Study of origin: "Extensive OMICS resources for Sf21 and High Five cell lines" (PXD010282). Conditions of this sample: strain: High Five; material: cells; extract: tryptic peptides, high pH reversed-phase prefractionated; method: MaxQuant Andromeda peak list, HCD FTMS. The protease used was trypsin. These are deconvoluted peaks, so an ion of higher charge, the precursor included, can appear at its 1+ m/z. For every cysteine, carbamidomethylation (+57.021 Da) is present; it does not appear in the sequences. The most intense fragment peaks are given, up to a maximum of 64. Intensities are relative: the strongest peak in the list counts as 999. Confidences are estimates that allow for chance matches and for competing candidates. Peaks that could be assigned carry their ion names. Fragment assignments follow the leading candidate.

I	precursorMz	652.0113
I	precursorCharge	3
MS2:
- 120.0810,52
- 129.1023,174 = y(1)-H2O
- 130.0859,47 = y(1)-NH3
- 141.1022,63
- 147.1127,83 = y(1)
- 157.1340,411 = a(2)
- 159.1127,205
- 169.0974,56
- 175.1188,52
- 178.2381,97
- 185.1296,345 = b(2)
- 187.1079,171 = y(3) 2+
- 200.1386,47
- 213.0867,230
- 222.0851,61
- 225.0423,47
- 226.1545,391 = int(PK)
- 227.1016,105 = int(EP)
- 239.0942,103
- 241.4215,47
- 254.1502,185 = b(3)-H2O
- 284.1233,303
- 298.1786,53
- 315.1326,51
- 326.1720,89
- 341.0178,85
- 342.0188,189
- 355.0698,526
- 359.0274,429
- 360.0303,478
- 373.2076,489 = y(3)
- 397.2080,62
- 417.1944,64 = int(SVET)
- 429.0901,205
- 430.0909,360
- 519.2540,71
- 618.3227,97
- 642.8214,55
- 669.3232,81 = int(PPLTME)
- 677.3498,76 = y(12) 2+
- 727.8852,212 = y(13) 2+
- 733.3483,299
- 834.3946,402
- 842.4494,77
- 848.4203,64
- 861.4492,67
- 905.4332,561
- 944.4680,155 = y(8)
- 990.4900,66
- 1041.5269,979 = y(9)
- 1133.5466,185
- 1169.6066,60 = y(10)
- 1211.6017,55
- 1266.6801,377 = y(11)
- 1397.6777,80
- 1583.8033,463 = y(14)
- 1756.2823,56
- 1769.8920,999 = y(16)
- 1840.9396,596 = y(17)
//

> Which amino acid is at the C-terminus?
K = lysine.

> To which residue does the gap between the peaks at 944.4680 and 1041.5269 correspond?
The difference is 97.0589, which corresponds to proline (P), residue mass 97.0528.

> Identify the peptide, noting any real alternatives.
LASVETSPKPPLTMEPEK (secure, 99%)

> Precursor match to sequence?
The calculated m/z comes out at 652.0116, for an error of -0.4 ppm.